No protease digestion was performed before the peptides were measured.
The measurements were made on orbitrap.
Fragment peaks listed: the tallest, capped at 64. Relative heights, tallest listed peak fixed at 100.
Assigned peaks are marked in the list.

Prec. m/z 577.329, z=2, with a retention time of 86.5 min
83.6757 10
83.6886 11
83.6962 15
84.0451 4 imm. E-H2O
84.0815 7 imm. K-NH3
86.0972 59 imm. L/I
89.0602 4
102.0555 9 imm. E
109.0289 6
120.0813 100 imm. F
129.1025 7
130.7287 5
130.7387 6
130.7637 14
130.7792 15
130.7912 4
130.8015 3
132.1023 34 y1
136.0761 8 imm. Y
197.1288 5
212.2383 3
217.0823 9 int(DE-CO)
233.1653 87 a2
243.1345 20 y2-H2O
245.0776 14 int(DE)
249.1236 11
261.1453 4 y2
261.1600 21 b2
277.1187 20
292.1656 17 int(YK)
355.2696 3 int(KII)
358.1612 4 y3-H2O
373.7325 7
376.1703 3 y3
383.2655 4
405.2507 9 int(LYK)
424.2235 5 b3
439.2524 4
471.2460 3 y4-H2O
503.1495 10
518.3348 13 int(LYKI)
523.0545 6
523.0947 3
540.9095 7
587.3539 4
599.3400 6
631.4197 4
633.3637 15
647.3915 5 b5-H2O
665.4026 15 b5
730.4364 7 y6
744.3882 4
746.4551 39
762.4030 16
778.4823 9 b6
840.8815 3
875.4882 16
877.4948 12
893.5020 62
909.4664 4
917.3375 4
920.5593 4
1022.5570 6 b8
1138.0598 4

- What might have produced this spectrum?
  FLYKIIDEL
Confidence: 99%
Also possible: none found

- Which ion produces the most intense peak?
  Identity of m/z 120.0813: imm. F - the immonium ion of phenylalanine.

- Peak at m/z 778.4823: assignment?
  The peak at m/z 778.4823 is b6: the first 6 residues (FLYKII), charge 1+.

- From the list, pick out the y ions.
  y1, y2, y3 and y6.